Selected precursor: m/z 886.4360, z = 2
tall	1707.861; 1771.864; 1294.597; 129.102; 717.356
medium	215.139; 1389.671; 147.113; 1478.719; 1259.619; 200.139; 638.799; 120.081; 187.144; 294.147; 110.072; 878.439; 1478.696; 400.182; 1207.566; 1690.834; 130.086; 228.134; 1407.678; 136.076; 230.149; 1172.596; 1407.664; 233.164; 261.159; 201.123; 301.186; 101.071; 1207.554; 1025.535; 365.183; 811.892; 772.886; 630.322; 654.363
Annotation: 101.07 = immonium Q, 110.07 = immonium H, 129.10 = y1-H2O, 130.09 = y1-NH3, 147.11 = y1, 201.12 = a2, 230.15 = y2-CH4SO, 294.15 = y2, 301.19 = y3-CH4SO, 365.18 = y3, 638.80 = b11-H2O²⁺, 878.44 = b7, 1207.57 = b10, 1294.60 = b11, 1389.67 = b12-H2O, 1407.68 = b12, 1478.72 = b13, 1771.86 = parent
Candidate peptides: {"DLQHRLDEAESLAM(ox)K": 0.90}
Theoretical neutral mass: 1770.8570 Da
Error: +0.2 ppm
Explained intensity: 50%
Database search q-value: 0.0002
Species: Danio rerio
Order not shown by the fragments: D1-D7, E8-E10

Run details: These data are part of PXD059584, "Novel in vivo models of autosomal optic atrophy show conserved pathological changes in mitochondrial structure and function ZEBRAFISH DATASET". In terms of species, the sample is from Danio rerio. The study tests how loss of Opa1, the gene behind autosomal optic atrophy, affects mitochondrial proteins in vivo, using zebrafish opa1 crispant larvae. Heads of opa1 crispant and buffer-injected control larvae at about 123 hours post fertilisation were compared by label-free proteomics. Experimental condition: material: larval heads. Protease: trypsin. MS instrument: Q Exactive. Charge deconvolution was applied to those fragments whose charge was readable.